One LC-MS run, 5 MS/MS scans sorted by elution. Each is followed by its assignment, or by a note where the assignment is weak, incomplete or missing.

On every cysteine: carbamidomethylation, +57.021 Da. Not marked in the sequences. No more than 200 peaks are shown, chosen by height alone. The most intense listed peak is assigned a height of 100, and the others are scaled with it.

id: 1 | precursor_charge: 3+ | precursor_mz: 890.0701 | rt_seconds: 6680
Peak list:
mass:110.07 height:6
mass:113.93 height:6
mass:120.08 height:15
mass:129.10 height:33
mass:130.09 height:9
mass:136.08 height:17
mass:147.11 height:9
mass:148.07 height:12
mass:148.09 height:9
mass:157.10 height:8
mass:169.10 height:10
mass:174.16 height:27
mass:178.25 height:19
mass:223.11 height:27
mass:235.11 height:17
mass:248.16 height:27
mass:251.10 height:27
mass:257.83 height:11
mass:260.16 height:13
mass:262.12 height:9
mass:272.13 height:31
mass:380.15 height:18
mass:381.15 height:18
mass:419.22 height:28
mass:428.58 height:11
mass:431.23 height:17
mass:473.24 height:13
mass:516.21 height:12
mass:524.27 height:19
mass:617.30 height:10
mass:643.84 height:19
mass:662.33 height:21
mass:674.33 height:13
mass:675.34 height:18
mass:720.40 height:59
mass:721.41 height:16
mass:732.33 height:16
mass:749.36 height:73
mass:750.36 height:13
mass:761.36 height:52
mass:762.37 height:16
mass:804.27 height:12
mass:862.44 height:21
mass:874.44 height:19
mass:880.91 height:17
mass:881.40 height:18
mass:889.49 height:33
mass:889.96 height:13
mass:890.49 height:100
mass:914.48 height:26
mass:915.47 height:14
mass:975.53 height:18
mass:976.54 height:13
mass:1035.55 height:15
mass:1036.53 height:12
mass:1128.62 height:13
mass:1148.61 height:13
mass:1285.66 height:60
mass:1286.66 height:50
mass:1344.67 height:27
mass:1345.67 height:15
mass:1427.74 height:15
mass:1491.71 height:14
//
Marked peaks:
  147.11 y1 +K
  248.16 y2 +T
  524.27 y4 +FE
  720.40 y6 +PV
  914.48 y8 +GH
  1128.62 y10 +TL
  1344.67 y12 +ES
  1491.71 y13 +M[+15.9949]
  157.10 b2 +VG
  272.13 b3 +D
  130.09 y1-NH3
  516.21 b5-NH3
  129.10 a2
  473.24 internal PVFE
  110.07 Imm-H
  120.08 Imm-F
  136.08 Imm-Y
Best match: VGDFNESTYYM[+15.9949]ESTLGHPVFETK at M+1 [90%]
Modified residues: oxidation on M11
Protein match: Beta-ureidopropionase (upb-1, Q19437)
Protein positions: 204-226
Taxon: Caenorhabditis elegans

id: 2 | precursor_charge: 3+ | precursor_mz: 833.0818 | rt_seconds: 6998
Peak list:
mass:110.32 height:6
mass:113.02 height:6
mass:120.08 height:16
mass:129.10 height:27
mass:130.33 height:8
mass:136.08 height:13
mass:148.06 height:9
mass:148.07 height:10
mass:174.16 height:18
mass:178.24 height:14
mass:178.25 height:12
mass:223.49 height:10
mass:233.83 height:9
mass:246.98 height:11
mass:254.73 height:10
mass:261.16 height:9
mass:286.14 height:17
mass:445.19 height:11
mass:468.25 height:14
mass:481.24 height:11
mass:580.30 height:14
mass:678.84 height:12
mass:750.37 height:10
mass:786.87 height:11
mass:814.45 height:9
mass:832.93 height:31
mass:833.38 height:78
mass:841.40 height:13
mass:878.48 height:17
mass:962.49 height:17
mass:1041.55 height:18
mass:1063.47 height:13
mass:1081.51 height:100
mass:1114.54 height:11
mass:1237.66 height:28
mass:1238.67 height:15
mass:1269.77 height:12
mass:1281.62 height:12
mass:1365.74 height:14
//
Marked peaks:
  261.16 y2 +NK
  481.24 y4 +GY
  580.30 y5 +V
  878.48 y9
  1041.55 y10 +Y
  1237.66 y12 +PV
  1365.74 y13 +K
  129.10 y1-H2O
  120.08 Imm-F
  136.08 Imm-Y
  1238.67 y12 M+1
Best match: FAYQTM[+15.9949]MEIKPVYGGLAVGYNK at M+1 [45%]; alternatively FAYQTMM[+15.9949]EIKPVYGGLAVGYNK at M+1 [45%]
Too few site-determining ions to place the modification firmly.
Protein match: ATP-dependent RNA helicase glh-1 (glh-1, P34689)
Protein positions: 441-462
Taxon: Caenorhabditis elegans

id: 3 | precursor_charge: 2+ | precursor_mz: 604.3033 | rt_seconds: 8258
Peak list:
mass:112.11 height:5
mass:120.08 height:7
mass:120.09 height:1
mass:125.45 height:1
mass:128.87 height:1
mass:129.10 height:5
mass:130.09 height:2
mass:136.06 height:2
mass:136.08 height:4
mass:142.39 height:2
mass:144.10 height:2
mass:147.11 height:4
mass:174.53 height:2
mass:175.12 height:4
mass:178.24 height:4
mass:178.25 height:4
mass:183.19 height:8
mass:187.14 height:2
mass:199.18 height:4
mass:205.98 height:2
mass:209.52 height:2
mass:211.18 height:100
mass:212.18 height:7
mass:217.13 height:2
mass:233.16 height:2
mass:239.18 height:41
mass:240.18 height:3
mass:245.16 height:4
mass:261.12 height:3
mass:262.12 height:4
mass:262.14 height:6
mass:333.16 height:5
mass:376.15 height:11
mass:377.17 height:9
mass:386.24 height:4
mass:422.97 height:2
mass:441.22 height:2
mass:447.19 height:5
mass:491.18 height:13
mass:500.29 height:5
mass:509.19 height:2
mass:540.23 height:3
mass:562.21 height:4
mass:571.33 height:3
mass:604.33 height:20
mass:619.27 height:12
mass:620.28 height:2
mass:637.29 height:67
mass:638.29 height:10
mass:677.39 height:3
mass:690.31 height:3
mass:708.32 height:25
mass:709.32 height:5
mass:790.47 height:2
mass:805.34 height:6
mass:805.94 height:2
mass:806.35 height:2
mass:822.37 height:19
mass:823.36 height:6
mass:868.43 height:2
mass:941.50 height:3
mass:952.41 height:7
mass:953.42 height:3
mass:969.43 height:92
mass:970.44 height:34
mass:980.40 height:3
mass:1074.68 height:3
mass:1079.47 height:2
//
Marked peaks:
  147.11 y1 +K
  262.14 y2 +D
  377.17 y3 +D
  540.23 y4 +Y
  637.29 y5 +P
  708.32 y6 +A
  822.37 y7 +N
  969.43 y8 +F
  239.18 b2 +[+26.0157]-IV
  386.24 b3 +F
  500.29 b4 +N
  571.33 b5 +A
  129.10 y1-H2O
  130.09 y1-NH3
  619.27 y5-H2O
  690.31 y6-H2O
  805.34 y7-NH3
  952.41 y8-NH3
  112.11 a1
  211.18 a2
  261.12 internal PY
  333.16 internal FNA
  376.15 internal PYD
  447.19 internal APYD
  491.18 internal PYDD
  120.08 Imm-F
  136.08 Imm-Y
  212.18 a2 M+1
  240.18 b2 M+1
  620.28 y5-H2O M+1
  638.29 y5 M+1
  709.32 y6 M+1
  806.35 y7-NH3 M+1
  823.36 y7 M+1
  953.42 y8-NH3 M+1
  970.44 y8 M+1
Best match: [+26.0157]-IVFNAPYDDK [85%]
Modified residues: an acetaldehyde adduct on the N-terminus

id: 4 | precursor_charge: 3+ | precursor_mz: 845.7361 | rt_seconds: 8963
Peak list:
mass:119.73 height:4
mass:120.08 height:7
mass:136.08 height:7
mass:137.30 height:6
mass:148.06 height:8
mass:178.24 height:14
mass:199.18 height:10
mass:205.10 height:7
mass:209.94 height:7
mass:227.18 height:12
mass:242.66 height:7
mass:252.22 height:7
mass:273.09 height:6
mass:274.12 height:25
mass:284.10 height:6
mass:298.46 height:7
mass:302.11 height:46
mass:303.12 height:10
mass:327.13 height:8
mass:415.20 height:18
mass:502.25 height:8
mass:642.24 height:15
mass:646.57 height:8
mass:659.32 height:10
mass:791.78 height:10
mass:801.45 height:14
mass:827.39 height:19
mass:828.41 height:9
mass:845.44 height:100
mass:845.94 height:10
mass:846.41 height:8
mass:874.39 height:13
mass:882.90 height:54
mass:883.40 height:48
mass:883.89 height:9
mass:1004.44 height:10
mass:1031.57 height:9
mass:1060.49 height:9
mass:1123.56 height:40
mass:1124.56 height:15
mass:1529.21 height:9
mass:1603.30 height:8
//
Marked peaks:
  1123.56 y9
  882.90 y15(2+)
  1060.49 y18(2+) +IEI
  302.11 b2 +DW
  415.20 b3 +L
  874.39 y15-NH3(2+)
  274.12 a2
  199.18 internal LI-CO
  227.18 internal LI
  327.13 internal PDN
  642.24 internal PDNAED
  120.08 Imm-F
  303.12 b2 M+1
  883.40 y15(2+) M+1
  1124.56 y9 M+1
Best match: DWLIEIPDNAEDPNKDFFAER at M+1 [60%]

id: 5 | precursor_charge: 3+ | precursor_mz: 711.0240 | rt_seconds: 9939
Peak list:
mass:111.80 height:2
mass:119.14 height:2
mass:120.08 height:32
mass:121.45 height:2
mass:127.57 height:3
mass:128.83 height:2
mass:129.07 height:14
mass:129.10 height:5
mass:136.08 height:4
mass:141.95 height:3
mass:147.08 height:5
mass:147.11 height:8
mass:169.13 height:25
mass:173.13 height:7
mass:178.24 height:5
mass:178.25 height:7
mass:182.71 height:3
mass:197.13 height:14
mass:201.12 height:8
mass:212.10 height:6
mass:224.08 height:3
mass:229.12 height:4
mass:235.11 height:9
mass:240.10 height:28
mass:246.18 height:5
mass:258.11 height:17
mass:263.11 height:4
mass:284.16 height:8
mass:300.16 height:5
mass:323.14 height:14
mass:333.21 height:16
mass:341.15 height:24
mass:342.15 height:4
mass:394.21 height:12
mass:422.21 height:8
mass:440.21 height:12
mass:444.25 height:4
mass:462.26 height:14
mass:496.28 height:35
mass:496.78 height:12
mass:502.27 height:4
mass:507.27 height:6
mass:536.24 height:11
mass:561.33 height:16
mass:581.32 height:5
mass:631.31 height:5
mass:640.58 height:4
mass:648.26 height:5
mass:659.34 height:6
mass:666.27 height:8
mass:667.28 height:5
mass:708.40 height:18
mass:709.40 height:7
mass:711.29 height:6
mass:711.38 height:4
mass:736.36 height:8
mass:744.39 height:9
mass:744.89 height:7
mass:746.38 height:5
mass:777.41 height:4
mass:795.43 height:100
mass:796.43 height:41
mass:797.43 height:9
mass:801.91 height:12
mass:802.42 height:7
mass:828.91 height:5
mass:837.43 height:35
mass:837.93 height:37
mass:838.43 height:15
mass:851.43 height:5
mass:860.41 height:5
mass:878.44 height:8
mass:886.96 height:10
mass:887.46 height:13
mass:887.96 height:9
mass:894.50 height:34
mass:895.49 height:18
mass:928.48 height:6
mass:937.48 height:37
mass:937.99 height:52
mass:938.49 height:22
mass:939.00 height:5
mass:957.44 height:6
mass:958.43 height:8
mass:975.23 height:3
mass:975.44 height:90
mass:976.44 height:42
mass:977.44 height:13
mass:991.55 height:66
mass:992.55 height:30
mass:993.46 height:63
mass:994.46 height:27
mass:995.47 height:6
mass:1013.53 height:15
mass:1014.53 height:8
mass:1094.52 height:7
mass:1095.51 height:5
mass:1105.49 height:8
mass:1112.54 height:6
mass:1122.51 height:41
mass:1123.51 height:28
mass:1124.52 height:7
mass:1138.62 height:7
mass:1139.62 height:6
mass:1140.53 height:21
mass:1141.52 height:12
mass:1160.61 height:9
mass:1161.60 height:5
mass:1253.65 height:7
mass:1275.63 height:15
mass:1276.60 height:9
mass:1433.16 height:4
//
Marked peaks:
  147.11 y1 +K
  246.18 y2 +V
  333.21 y3 +S
  462.26 y4 +E
  561.33 y5 +V
  708.40 y6 +F
  795.43 y7 +S
  894.50 y8 +V
  991.55 y9 +P
  496.28 y9(2+)
  1138.62 y10 +F
  1275.63 y11 +D[+21.9819]
  744.39 y13(2+) +LV
  801.91 y14(2+) +D
  837.43 y15(2+) +A
  886.96 y16(2+) +V
  937.48 y17(2+) +T
  258.11 b2 +EQ
  993.46 b9
  1140.53 b10 +F
  129.10 y1-H2O
  444.25 y4-H2O
  828.91 y15-NH3(2+)
  878.44 y16-NH3(2+)
  928.48 y17-H2O(2+)
  240.10 b2-H2O
  341.15 b3-H2O
  440.21 b4-H2O
  975.44 b9-H2O
  1122.51 b10-H2O
  169.13 internal PV-CO
  173.13 internal TV-CO
  197.13 internal PV
  201.12 internal TV
  229.12 internal DL
  235.11 internal SF
  284.16 internal PVS
  300.16 internal ADL
  659.34 internal PVSFVE
  120.08 Imm-F
  342.15 b3-H2O M+1
  496.78 y9(2+) M+1
  709.40 y6 M+1
  744.89 y13(2+) M+1
  796.43 y7 M+1
  797.43 y7 M+2
  837.93 y15(2+) M+1
  838.43 y15(2+) M+2
  887.46 y16(2+) M+1
  887.96 y16(2+) M+2
  937.99 y17(2+) M+1
  938.49 y17(2+) M+2
  976.44 b9-H2O M+1
  977.44 b9-H2O M+2
  992.55 y9 M+1
  994.46 b9 M+1
  1123.51 b10-H2O M+1
  1124.52 b10-H2O M+2
  1139.62 y10 M+1
Best match: EQTVADLVDFPVSFVESVK and a sodium ion in place of a proton (+21.982 Da), position not fixed by the fragments [90%]

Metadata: The sample was taken from Caenorhabditis elegans. The sample: material: whole body; genotype: wild type; treatment: Escherichia coli OP50 (control); time: 12 h post L4 (young adult); medium: peptone-free medium plates. Digestion of the proteins employed trypsin. Setup: Orbitrap Fusion Lumos, HCD.